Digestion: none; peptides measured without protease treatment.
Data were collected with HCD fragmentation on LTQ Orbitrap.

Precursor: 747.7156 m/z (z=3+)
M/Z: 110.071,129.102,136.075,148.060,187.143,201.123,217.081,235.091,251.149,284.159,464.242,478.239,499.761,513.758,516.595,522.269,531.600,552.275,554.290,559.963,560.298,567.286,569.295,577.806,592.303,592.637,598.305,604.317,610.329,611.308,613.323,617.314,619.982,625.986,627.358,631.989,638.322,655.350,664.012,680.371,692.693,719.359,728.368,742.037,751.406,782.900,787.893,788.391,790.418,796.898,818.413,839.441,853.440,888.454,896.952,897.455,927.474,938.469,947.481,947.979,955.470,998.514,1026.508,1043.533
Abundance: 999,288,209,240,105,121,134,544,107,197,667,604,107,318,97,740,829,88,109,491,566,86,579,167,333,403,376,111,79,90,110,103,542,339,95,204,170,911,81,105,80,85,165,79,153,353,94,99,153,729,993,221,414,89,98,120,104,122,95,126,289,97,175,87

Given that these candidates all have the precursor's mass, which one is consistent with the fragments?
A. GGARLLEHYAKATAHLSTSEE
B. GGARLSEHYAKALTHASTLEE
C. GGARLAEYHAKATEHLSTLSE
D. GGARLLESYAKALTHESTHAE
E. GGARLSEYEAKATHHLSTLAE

C

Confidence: high
Explained peaks: H immonium = 110.071; Y immonium = 136.075; y1 = 148.060; internal LS = 201.123; y2-18 = 217.081; y2 = 235.091; internal HL = 251.149; b9^2 = 478.239; b10^2 = 513.758; b11-17^2 = 569.295; b11^2 = 577.806; b12-18^2 = 604.317; b12^2 = 613.323; a7 = 627.358; b7-17 = 638.322; b7 = 655.350; b14-18^2 = 719.359; b14^2 = 728.368; p-17^3 = 742.037; b15-18^2 = 787.893; b15-17^2 = 788.391; a8 = 790.418; b15^2 = 796.898; b8 = 818.413; b16^2 = 853.440; b17^2 = 896.952; b17^2 isotope = 897.455; a9 = 927.474; b18-18^2 = 938.469; b18^2 = 947.481; b18^2 isotope = 947.979; b9 = 955.470; a10 = 998.514; b10 = 1026.508